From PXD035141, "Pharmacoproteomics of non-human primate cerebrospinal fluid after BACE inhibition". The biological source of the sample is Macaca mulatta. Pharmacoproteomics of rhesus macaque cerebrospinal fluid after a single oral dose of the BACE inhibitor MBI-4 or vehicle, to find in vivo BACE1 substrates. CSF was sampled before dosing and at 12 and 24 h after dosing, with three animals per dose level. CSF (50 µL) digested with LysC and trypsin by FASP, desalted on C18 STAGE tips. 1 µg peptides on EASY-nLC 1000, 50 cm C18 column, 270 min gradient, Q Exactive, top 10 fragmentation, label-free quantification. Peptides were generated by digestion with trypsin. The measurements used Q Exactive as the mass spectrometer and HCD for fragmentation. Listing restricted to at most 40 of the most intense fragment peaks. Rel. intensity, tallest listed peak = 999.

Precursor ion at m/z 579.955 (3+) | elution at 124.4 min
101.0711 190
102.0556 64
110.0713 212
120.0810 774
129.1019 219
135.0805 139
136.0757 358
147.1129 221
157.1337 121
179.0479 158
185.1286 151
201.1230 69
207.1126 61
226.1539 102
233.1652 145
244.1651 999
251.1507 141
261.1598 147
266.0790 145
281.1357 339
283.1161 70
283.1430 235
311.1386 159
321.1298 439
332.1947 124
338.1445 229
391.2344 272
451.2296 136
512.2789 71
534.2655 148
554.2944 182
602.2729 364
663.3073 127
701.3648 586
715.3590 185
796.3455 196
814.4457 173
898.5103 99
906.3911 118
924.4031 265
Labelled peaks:
- imm Q, 101.0711
- a1, 102.0556
- imm H, 110.0713
- imm F, 120.0810
- y1-H2O, 129.1019
- imm Y, 136.0757
- y1, 147.1129
- y2-H2O, 226.1539
- IF-CO internal, 233.1652
- y2, 244.1651
- HL internal, 251.1507
- IF internal, 261.1598
- FY-CO internal, 283.1430
- FY internal, 311.1386
- b3, 338.1445
- y3, 391.2344
- b4, 451.2296
- b5-H2O, 534.2655
- y4, 554.2944
- b6-H2O, 663.3073
- y5, 701.3648
- b7, 796.3455
- y6, 814.4457
- b8-H2O, 906.3911
- b8, 924.4031
Best match: EAHLTEDQIFYFPK
Assignment confidence: secure
Mods: none; Formula: C82H116N18O24; Monoisotopic mass: 1736.8410 Da; Bonds covered: 9 of 13; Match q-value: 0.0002; Neutral mass: 1736.843 Da